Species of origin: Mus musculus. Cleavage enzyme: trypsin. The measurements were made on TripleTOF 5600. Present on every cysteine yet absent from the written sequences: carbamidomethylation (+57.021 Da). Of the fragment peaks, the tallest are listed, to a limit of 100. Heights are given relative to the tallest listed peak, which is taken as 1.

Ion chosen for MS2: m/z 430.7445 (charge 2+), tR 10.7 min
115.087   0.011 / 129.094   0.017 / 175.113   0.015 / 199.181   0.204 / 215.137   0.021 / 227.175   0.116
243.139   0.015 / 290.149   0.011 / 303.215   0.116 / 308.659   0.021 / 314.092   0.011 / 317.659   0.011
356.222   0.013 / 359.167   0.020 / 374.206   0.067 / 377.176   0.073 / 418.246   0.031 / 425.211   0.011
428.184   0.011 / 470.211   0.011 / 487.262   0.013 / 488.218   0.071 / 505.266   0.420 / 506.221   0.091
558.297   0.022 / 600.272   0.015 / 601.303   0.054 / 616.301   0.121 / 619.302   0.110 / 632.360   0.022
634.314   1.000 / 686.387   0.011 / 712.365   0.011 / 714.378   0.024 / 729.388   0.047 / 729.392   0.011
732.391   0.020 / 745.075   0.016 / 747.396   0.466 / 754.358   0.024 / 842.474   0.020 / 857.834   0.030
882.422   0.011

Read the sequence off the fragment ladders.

The precursor has m/z 430.7445 and charge 2+, which gives a neutral mass of 859.474 Da.

y ladder as read from the C-terminus, with water plus a proton (19.018) as the base:
y2 303.215: +284.197 = a gap that may be K + R (this step gives no order)
y3 418.246: +115.031 = D
y4 505.266: +87.020 = S
y5 634.314: +129.048 = E
y6 747.396: +113.082 = L/I
What is left from the last y ion to MH+: 113.09 = L/I

b fragments, read from the N-terminus, starting with one proton (1.007):
b2 227.175: +226.168 = tentatively L/I + L/I
b3 356.222: +129.047 = E
b 714.378: +358.156 = a gap of unknown composition
Last b ion to whole peptide (MH+, less water): 128.09 = K

Given the precursor mass, the b ion at 714.378 and the y ion at 303.215 break bonds that are 156.10 apart: R

The matched sequence, ILESDRK, has a theoretical mass of 859.476 Da. The mass differences alone cannot distinguish L from I.

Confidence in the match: 99%
Assigned peaks:
303.215  y(2)+
418.246  y(3)+
505.266  y(4)+
634.314  y(5)+
317.659  y(5)++
747.396  y(6)+
374.206  y(6)++
227.175  b(2)+
356.222  b(3)+
714.378  b(6)+
487.262  y(4)-H2O+
616.301  y(5)-H2O+
308.659  y(5)-H2O++
729.388  y(6)-H2O+
199.181  a(2)+
686.387  a(6)+
359.167  int SDR